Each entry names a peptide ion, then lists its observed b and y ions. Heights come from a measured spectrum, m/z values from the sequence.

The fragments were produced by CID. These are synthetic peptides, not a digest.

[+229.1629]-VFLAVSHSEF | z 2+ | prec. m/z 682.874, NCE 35
329.2386|0.04 [b1]
382.1609|0.01 [y3]
476.3070|0.03 [b2]
492.2974|0.24 [b7^2]
519.2198|0.09 [y4]
535.8134|0.71 [b8^2]
589.3911|0.10 [b3]
600.3347|1.00 [b9^2]
606.2518|0.16 [y5]
660.4282|0.25 [b4]
705.3203|0.03 [y6]
759.4966|0.48 [b5]
776.3574|0.04 [y7]
846.5287|0.43 [b6]
889.4414|0.01 [y8]
983.5876|0.04 [b7]
1036.5098|0.03 [y9]

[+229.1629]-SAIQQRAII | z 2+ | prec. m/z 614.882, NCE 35
245.1860|0.02 [y2]
317.2022|0.09 [b1]
388.2393|0.13 [b2]
456.7849|0.04 [y8^2]
457.2745|0.60 [b6^2]
472.3242|0.09 [y4]
492.7930|0.35 [b7^2]
501.3234|0.31 [b3]
549.3351|1.00 [b8^2]
600.3828|0.18 [y5]
629.3820|0.22 [b4]
728.4413|0.13 [y6]
757.4406|0.11 [b5]
841.5254|0.11 [y7]
912.5625|0.15 [y8]
913.5417|0.09 [b6]
984.5788|0.02 [b7]

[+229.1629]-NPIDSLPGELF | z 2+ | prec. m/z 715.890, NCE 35
279.1703|0.05 [y2]
344.2131|0.03 [b1]
554.3500|0.04 [b3]
562.2871|0.75 [y5]
669.3769|0.03 [b4]
675.3712|0.03 [y6]
756.4089|0.03 [b5]
762.4033|0.01 [y7]
869.4930|1.00 [b6]
877.4302|0.03 [y8]
1087.5670|0.04 [y10]
1152.6099|0.16 [b9]

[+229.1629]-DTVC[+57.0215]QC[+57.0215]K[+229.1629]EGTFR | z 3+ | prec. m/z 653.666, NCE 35
305.1532|0.05 [y5^2]
322.1874|0.05 [y2]
345.1971|0.30 [b1]
423.2350|0.04 [y3]
446.2448|0.13 [b2]
480.2565|0.63 [y4]
483.7821|0.05 [y6^2]
545.3132|0.33 [b3]
563.7975|0.14 [y7^2]
609.2991|0.10 [y5]
627.8267|0.20 [y8^2]
675.8491|0.37 [b7^2]
705.3439|0.14 [b4]
707.8421|0.25 [y9^2]
740.3704|0.92 [b8^2]
757.3763|0.17 [y10^2]
768.8812|0.14 [b9^2]
807.9001|1.00 [y11^2]
819.4050|0.44 [b10^2]
833.4025|0.13 [b5]
892.9392|0.52 [b11^2]
966.5570|0.02 [y6]
993.4331|0.03 [b6]
1126.5876|0.03 [y7]
1254.6462|0.02 [y8]

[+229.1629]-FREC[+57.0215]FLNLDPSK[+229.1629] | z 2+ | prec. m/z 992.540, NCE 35
376.2757|0.07 [y1]
377.2386|0.01 [b1]
463.3078|0.02 [y2]
560.3605|0.70 [y3]
662.3823|0.01 [b3]
675.3875|0.02 [y4]
712.8633|0.10 [b9^2]
969.4814|0.02 [b5]
1082.5654|0.01 [b6]
1196.6084|0.01 [b7]
1309.6925|0.03 [b8]
1424.7194|1.00 [b9]
1607.8413|0.01 [y11]
1608.8042|0.01 [b11]

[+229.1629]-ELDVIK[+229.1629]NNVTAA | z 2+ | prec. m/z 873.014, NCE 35
359.2128|0.12 [b1]
472.2969|0.09 [b2]
578.8707|0.14 [b6^2]
587.3238|0.66 [b3]
635.8922|0.15 [b7^2]
686.3922|0.17 [b4]
692.9136|0.62 [b8^2]
693.9113|0.34 [y11^2]
742.4479|1.00 [b9^2]
792.9717|0.51 [b10^2]
799.4763|0.18 [b5]
828.4902|0.43 [b11^2]
946.5519|0.18 [y7]
1059.6360|0.12 [y8]
1156.7341|0.05 [b6]
1158.7043|0.36 [y9]
1270.7771|0.02 [b7]
1273.7313|0.08 [y10]
1384.8201|0.01 [b8]
1386.8154|0.08 [y11]
1483.8884|0.02 [b9]

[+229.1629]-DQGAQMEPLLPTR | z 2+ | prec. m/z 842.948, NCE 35
345.1971|0.21 [b1]
373.2194|0.15 [y3]
473.2557|0.12 [b2]
486.3035|0.07 [y4]
530.2772|0.10 [b3]
599.3875|0.02 [y5]
601.3143|0.14 [b4]
670.8532|0.02 [y12^2]
696.4403|1.00 [y6]
729.3729|0.27 [b5]
825.4828|0.19 [y7]
860.4134|0.17 [b6]
956.5234|0.12 [y8]
989.4559|0.85 [b7]
1084.5819|0.11 [y9]
1086.5087|0.03 [b8]
1155.6190|0.06 [y10]
1199.5928|0.18 [b9]
1212.6405|0.20 [y11]
1312.6769|0.36 [b10]
1340.6991|0.27 [y12]
1510.7773|0.05 [b12]

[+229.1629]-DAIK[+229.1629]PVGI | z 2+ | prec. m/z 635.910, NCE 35
288.1918|0.03 [y3]
345.1971|0.37 [b1]
371.7549|0.02 [y5^2]
385.2445|0.14 [y4]
416.2343|0.22 [b2]
443.7917|1.00 [b4^2]
463.8155|0.02 [y7^2]
492.3181|0.13 [b5^2]
529.3184|0.33 [b3]
541.8524|0.98 [b6^2]
570.3631|0.56 [b7^2]
742.5024|0.39 [y5]
855.5865|0.15 [y6]
886.5762|0.34 [b4]
926.6236|0.39 [y7]
983.6290|0.05 [b5]

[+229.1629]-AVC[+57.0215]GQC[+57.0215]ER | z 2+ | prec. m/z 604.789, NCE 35
175.1190|0.28 [y1]
301.2073|0.51 [b1]
304.1616|0.06 [y2]
325.1398|0.04 [y5^2]
400.2757|0.92 [b2]
405.1551|0.09 [y6^2]
454.6893|0.26 [y7^2]
464.1922|0.15 [y3]
560.3064|0.87 [b3]
592.2508|0.53 [y4]
617.3278|0.38 [b4]
649.2722|0.43 [y5]
745.3864|1.00 [b5]
809.3029|0.81 [y6]
905.4171|0.45 [b6]
908.3713|0.77 [y7]
1034.4597|0.89 [b7]

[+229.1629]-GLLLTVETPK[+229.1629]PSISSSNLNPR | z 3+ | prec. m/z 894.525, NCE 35
272.1717|0.17 [y2]
287.1917|0.02 [b1]
386.2146|0.07 [y3]
400.2757|0.19 [b2]
437.7225|0.01 [y8^2]
494.2645|0.01 [y9^2]
499.2987|0.27 [y4]
513.3598|0.38 [b3]
586.3069|0.05 [y11^2]
613.3416|0.02 [y5]
626.4438|0.32 [b4]
700.3737|0.09 [y6]
727.4915|0.35 [b5]
755.9841|0.72 [b10^2]
764.9359|0.11 [y12^2]
787.4057|0.16 [y7]
804.5104|0.03 [b11^2]
813.4623|0.80 [y13^2]
826.5599|0.24 [b6]
848.0265|0.19 [b12^2]
863.9861|0.57 [y14^2]
874.4377|0.72 [y8]
904.5685|0.09 [b13^2]
928.5074|0.17 [y15^2]
948.0845|0.14 [b14^2]
955.6025|0.56 [b7]
978.0416|0.10 [y16^2]
991.6005|0.02 [b15^2]
1028.5654|0.35 [y17^2]
1035.1166|0.09 [b16^2]
1056.6503|0.37 [b8]
1074.5538|0.08 [y10]
1085.1074|0.26 [y18^2]
1141.6495|0.70 [y19^2]
1148.6801|0.15 [b18^2]
1153.7030|0.19 [b9]
1171.6066|0.56 [y11]
1198.1915|0.09 [y20^2]
1205.7015|1.00 [b19^2]
1254.2279|0.29 [b20^2]
1510.9609|0.06 [b10]
1528.8645|0.07 [y12]
1625.9172|0.07 [y13]
1955.0759|0.02 [y16]

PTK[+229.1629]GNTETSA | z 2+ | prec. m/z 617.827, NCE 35
199.1077|0.02 [b2]
278.1347|0.17 [y3]
364.2186|0.12 [b5^2]
407.1772|0.08 [y4]
414.7425|0.12 [b6^2]
479.2638|0.88 [b7^2]
508.2249|0.29 [y5]
518.7772|0.06 [y8^2]
529.7876|1.00 [b8^2]
556.3656|0.92 [b3]
569.3011|0.40 [y9^2]
573.3036|1.00 [b9^2]
679.2893|0.10 [y7]
727.4300|0.40 [b5]
828.4777|0.38 [b6]
957.5203|0.58 [b7]
1036.5472|0.15 [y8]
1058.5680|0.04 [b8]